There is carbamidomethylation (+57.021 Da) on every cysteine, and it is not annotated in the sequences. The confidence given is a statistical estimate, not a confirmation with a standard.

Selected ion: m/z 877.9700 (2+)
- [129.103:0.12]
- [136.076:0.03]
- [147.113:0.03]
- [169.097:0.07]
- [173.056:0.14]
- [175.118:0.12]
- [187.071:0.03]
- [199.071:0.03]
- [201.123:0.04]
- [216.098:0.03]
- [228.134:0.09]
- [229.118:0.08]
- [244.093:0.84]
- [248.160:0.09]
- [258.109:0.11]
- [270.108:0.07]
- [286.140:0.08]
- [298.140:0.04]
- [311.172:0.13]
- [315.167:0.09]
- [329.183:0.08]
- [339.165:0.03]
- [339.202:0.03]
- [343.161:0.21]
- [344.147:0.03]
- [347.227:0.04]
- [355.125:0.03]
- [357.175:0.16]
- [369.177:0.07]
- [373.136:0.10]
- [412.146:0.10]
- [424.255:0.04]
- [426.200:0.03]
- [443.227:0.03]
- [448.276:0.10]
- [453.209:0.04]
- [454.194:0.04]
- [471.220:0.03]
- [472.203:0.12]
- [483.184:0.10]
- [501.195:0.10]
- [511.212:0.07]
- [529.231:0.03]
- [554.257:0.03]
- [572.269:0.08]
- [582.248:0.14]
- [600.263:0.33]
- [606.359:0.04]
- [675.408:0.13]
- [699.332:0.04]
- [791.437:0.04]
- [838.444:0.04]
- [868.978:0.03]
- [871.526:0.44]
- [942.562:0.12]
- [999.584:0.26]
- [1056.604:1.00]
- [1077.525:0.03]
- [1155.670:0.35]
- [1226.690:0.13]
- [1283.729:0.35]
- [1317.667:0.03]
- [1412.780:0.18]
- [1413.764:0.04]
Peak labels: [(147.113, "y1 +K"), (248.160, "y2 +T"), (347.227, "y3 +V"), (448.276, "y4 +T"), (675.408, "y6 +NL"), (871.526, "y8 +PV"), (942.562, "y9 +A"), (999.584, "y10 +G"), (1056.604, "y11 +G"), (1155.670, "y12 +V"), (1283.729, "y14 +GA"), (1412.780, "y15 +E"), (173.056, "b2 +DG"), (244.093, "b3 +A"), (343.161, "b4 +V"), (472.203, "b5 +E"), (529.231, "b6 +G"), (600.263, "b7 +A"), (699.332, "b8 +V"), (129.103, "y1-H2O"), (454.194, "b5-H2O"), (511.212, "b6-H2O"), (582.248, "b7-H2O"), (216.098, "a3"), (315.167, "a4"), (572.269, "a7"), (169.097, "int AP"), (187.071, "int EG"), (201.123, "int TV"), (228.134, "int NL"), (229.118, "int VE"), (258.109, "int EGA"), (286.140, "int VEG"), (311.172, "int PVN"), (329.183, "int NLT"), (357.175, "int GAVE"), (424.255, "int PVNL")]
Match: DGAVEGAVGGAPVNLTVTK
Reliability: near certain, 99%
Modified residues: none
Mass error: +2.5 ppm
Bonds covered: 15 of 18
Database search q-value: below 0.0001
From protein: Uncharacterized protein (MXAN_0339, Q1DFG0)
Species: Myxococcus xanthus
Neutral mass: 1753.925 Da

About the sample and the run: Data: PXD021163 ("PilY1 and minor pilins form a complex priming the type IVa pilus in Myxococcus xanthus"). Sample organism: Myxococcus xanthus DK 1622. Sample conditions: strain: DK1622 derivative. Cleaved with trypsin. Instrument: Q Exactive.